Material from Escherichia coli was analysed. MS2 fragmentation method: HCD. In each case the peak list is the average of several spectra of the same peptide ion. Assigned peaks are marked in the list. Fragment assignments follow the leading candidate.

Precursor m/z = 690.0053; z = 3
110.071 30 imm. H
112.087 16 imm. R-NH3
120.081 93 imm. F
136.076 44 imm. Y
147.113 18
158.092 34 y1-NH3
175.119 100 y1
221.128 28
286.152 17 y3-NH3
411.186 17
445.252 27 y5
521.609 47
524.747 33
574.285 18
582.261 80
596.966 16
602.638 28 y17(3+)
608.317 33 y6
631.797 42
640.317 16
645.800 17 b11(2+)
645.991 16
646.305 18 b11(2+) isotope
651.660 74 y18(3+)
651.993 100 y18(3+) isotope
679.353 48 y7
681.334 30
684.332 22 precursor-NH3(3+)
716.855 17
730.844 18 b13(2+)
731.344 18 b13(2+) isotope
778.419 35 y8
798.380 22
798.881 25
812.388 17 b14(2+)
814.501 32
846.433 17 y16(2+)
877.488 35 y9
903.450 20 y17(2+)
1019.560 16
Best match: DFNEALVHQVVVAYAAGAR + a potassium ion in place of a proton (+37.956 Da) (site open)
Conf.: fairly confident
Runners-up: none in contention
Protein's organism: Escherichia coli